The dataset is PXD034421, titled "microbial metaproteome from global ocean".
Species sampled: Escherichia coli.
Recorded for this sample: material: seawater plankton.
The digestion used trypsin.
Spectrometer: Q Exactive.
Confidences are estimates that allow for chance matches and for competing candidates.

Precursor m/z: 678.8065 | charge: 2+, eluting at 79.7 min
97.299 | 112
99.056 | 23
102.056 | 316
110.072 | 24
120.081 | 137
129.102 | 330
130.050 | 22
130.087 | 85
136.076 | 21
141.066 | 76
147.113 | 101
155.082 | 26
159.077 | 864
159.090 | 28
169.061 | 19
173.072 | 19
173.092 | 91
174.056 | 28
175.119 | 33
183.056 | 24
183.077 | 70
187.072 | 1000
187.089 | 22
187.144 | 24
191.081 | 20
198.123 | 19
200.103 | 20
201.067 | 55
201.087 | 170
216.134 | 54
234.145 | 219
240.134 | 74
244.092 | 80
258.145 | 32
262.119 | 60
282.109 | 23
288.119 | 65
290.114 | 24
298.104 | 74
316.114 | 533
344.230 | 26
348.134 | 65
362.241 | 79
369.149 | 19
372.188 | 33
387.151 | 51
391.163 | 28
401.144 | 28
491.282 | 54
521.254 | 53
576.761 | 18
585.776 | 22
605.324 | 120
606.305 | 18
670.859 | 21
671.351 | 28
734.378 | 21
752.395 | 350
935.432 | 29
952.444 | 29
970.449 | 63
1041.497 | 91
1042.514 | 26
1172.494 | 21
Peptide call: DAEAW(diox)FNEKSK (prob. 90%)
PTMs: dioxidation on W5 | Molecular formula: C59H85N15O22 | Mass error: -0.7 ppm | Matched intensity: 85% | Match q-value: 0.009 | Protein match: Keratin, type I cytoskeletal 10 (KRT10, P13645) | Protein positions: 335-345 | Species: Homo sapiens
What each peak is: 147.113 [y1] | 234.145 [y2] | 362.241 [y3] | 491.282 [y4] | 605.324 [y5] | 752.395 [y6] | 1041.497 [y8] | 521.254 [y8^2+] | 585.776 [y9^2+] | 187.072 [b2] | 316.114 [b3] | 387.151 [b4] | 129.102 [y1-18] | 130.087 [y1-17] | 216.134 [y2-18] | 344.230 [y3-18] | 734.378 [y6-18] | 952.444 [y7-18] | 169.061 [b2-18] | 298.104 [b3-18] | 159.077 [a2] | 288.119 [a3] | 173.092 [int AE-28] | 183.077 [int AE-18] | 201.087 [int AE] | 240.134 [int EK-18] | 244.092 [int NE] | 258.145 [int EK] | 262.119 [int FN] | 290.114 [int AW(diox)] | 372.188 [int NEK] | 391.163 [int FNE] | 102.056 [immonium E] | 120.081 [immonium F] | 159.090 [immonium W]